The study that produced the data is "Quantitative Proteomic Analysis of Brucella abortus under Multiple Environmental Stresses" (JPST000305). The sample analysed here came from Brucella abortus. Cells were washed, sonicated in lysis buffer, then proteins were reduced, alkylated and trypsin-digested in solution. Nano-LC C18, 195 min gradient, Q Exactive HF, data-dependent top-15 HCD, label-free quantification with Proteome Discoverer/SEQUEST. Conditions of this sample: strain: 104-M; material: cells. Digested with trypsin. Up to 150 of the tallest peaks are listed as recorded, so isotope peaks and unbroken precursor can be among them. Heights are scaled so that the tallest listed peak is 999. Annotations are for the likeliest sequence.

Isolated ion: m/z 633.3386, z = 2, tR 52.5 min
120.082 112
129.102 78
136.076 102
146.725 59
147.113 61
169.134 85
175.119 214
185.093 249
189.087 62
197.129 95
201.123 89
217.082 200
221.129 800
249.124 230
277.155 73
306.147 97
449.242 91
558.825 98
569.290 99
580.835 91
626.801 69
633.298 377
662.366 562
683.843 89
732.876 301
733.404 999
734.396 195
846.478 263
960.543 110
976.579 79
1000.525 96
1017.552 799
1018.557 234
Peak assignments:
175.12 y1
662.37 y6
733.40 y7
1017.55 y10
249.12 b2
306.15 b3
1000.53 y10-NH3
221.13 a2
120.08 Imm-F
1018.56 y10 iso1
First choice: TFGNLAGTMVVR
ID confidence: 99%
Modifications: none
Molecular formula: C55H92N16O16S
Theoretical neutral mass: 1264.6598 Da
Backbone bonds with an ion: 5 of 11
Source protein: Cobalt ABC transporter, permease protein (BruAb1_1364, Q57CD9)
Location: 189-200
Order not shown by the fragments: T1-F2, N4-L5, G7-V11